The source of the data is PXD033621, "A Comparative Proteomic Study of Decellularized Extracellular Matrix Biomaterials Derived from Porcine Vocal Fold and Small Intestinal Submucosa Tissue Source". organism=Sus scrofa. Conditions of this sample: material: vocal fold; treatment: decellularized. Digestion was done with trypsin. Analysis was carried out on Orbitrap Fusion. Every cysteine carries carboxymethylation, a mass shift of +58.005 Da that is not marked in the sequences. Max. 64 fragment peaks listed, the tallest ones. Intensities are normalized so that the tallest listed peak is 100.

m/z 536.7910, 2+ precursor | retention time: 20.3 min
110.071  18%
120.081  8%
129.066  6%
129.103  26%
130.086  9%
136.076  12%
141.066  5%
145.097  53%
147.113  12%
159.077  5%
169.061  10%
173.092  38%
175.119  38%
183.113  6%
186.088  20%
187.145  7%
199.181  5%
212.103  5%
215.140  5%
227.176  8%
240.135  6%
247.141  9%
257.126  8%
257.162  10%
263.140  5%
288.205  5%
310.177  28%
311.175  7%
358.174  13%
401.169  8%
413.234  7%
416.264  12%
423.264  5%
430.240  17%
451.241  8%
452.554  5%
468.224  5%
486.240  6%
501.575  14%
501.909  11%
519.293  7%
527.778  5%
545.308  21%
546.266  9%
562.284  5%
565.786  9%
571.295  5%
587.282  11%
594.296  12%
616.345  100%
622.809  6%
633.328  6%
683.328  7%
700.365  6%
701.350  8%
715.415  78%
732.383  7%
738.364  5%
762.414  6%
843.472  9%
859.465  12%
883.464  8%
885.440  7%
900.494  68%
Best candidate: TAGQVAEQLR
Probability: 0.99
PTMs: none
Molecular formula: C44H77N15O16
Calculated mass: 1071.5673 Da
Explained intensity: 54%
Cleavages seen: 8 of 9
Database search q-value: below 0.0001
Measured neutral mass: 1071.567 Da
Peak labels:
- 175.119: y1 +R
- 288.205: y2 +L
- 416.264: y3 +Q
- 545.308: y4 +E
- 616.345: y5 +A
- 715.415: y6 +V
- 843.472: y7 +Q
- 900.494: y8 +G
- 173.092: b2 +TA
- 358.174: b4 +GQ
- 413.234: y7-18^2
- 883.464: y8-17
- 212.103: b3-18
- 145.097: a2
- 129.066: int AG
- 186.088: int GQ
- 257.126: int AGQ